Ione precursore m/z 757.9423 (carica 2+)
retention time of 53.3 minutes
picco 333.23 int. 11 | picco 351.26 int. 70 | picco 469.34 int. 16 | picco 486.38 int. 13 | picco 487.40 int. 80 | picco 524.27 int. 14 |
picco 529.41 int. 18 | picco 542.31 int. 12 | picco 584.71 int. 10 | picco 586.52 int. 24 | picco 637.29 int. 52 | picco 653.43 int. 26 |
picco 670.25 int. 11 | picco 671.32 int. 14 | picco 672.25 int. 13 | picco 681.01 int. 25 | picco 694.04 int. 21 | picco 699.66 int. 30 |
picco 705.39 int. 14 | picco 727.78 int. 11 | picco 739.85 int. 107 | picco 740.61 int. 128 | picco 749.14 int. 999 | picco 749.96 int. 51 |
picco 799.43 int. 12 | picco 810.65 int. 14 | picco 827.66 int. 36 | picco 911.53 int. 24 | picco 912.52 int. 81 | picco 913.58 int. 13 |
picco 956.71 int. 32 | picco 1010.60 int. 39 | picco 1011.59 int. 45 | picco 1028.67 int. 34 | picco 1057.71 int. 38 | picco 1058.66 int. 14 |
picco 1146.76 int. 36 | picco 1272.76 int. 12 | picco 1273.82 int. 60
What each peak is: 351.26 (y3 +PVK[+8.0142]), 487.40 (y4 +K[+8.0142]), 586.52 (y5 +V), 699.66 (y6 +L), 827.66 (y7 +Q), 956.71 (y8 +E), 1057.71 (y9 +T), 1273.82 (y11 +SE), 694.04 (y12++ +L), 1028.67 (b9), 681.01 (b12++ +K[+8.0142]PV), 542.31 (b5-NH3), 799.43 (b7-NH3), 911.53 (b8-H2O), 912.52 (b8-NH3), 1010.60 (b9-H2O), 1011.59 (b9-NH3), 1146.76 (b10-H2O), 749.14 (p-H2O++), 913.58 (b8-NH3 isotope), 1058.66 (y9 isotope)
Putative peptide: QLSETEQLVK[+8.0142]PVK[+8.0142], very high, 99%
Mods: a heavy SILAC label on K10 and a heavy SILAC label on K13; Molecular formula: C54[13C]12H115N13[15N]4O22; Monoisotopic mass: 1513.8687 Da; Precursor mass error: +0.9 ppm; Explained intensity: 76%; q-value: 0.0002; Precursor neutral mass: 1513.870 Da

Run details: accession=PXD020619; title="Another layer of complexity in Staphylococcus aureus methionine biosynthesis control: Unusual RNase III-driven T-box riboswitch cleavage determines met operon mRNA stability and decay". Taxon: Staphylococcus aureus subsp. aureus str. Newman. Peptides were generated by digestion with trypsin. Dissociation method: CID. Fragment tolerance: 0.5 m/z.